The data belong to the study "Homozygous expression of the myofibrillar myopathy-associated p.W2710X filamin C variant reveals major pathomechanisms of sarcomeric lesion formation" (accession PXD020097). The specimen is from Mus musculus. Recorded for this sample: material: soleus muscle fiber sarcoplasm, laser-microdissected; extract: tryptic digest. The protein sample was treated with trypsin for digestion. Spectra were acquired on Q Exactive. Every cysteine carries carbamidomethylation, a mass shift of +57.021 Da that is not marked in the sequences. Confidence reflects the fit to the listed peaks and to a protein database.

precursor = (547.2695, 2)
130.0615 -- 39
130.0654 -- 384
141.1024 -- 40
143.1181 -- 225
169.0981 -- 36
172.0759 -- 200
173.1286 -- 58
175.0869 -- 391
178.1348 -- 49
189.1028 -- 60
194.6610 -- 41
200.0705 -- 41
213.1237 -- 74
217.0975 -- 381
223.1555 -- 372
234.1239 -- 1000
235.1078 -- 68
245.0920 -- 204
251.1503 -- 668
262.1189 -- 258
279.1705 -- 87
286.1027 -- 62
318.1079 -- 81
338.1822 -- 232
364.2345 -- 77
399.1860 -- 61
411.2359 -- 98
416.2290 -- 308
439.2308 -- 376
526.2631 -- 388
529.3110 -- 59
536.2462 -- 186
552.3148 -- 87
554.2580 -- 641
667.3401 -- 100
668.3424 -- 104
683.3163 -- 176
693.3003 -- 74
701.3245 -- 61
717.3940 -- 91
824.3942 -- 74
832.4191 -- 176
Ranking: {"NFDTSLHIF": "99%"}
Mods: none
Calculated monoisotopic mass: 1092.5240 Da
Error: +0.4 ppm
Protein match: Titin (Ttn, A2ASS6)
Protein positions: 7398-7406
Protein's organism: Mus musculus
Termini: one end was not made by the enzyme
Peak identities: [(279.1705, "y2 +IF"), (416.2290, "y3 +H"), (529.3110, "y4 +L"), (717.3940, "y6 +TS"), (832.4191, "y7 +D"), (262.1189, "b2 +NF"), (245.0920, "b2-NH3"), (399.1860, "b7-H2O 2+"), (234.1239, "a2"), (338.1822, "internal SLH"), (364.2345, "internal LHI"), (439.2308, "internal TSLH")]